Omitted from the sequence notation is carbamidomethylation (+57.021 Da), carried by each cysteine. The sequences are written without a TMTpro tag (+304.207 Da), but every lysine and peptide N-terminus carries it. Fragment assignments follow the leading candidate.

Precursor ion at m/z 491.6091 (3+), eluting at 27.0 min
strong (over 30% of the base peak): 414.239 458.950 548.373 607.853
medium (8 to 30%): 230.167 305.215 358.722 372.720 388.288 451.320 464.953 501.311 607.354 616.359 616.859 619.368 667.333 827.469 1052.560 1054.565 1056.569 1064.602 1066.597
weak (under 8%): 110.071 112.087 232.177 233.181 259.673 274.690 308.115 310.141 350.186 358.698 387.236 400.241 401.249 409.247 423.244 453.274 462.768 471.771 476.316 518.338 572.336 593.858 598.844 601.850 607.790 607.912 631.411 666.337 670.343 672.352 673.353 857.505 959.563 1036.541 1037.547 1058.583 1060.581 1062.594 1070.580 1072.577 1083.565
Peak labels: {"112.087": "imm. R-NH3", "259.673": "b2++", "274.690": "y2++", "305.215": "whole tag", "372.720": "b4++", "414.239": "b5-H3PO4++", "451.320": "y1", "458.950": "precursor-H3PO4+++", "462.768": "b6-H3PO4++", "501.311": "b2-NH3", "518.338": "b2", "548.373": "y2", "631.411": "y3-H3PO4", "827.469": "b5-H3PO4", "857.505": "y5-H3PO4"}
Candidate: GRPET[Phospho]PK (probable)
Monoisotopic mass: 1471.8045 Da
Precursor mass error: +0.6 ppm
Explained intensity: 44%
Bonds covered: 4 of 6
Protein: Nipped-B-like protein (NIPBL, Q6KC79)
Observed mass: 1471.805 Da
Residues the ladder does not order: G1-R2, P3-E4

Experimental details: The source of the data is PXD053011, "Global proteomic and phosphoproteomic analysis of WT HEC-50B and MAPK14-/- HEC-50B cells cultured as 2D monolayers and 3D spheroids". Sample species: Homo sapiens. Digested with trypsin. The peptide ions were fragmented by HCD; the mass spectrometer was Orbitrap Exploris 480.